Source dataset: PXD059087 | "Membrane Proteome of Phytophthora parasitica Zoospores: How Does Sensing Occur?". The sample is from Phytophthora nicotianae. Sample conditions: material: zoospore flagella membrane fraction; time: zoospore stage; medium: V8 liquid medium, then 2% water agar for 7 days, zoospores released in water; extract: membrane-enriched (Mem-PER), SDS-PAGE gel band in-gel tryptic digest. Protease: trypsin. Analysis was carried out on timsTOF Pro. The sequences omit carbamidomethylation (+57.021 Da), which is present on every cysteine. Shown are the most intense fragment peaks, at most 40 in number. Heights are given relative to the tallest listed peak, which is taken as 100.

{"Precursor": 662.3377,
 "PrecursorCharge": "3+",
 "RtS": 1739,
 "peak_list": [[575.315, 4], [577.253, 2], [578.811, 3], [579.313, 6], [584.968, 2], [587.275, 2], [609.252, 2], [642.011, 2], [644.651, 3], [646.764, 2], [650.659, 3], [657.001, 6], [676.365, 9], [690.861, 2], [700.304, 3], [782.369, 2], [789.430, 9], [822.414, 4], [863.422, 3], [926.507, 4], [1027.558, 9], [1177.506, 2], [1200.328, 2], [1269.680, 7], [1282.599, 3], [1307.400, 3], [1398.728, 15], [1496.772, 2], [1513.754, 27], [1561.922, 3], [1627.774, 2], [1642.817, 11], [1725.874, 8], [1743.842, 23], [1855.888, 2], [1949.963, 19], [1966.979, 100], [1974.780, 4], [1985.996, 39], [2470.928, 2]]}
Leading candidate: QLTEDEIETHLTAISER
Confidence: high
Formula: C83H137N23O33 | Theoretical neutral mass: 1983.9749 Da | Error: +8.2 ppm | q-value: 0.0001 | Neutral mass: 1983.991 Da
Assigned peaks:
575.32: y_5
578.81: y_10 2+
587.28: b_5
676.37: y_6
690.86: y_12-H2O 2+
863.42: y_15-H2O 2+
926.51: y_8
1027.56: y_9
1269.68: y_11
1398.73: y_12
1513.75: y_13
1642.82: y_14
1743.84: y_15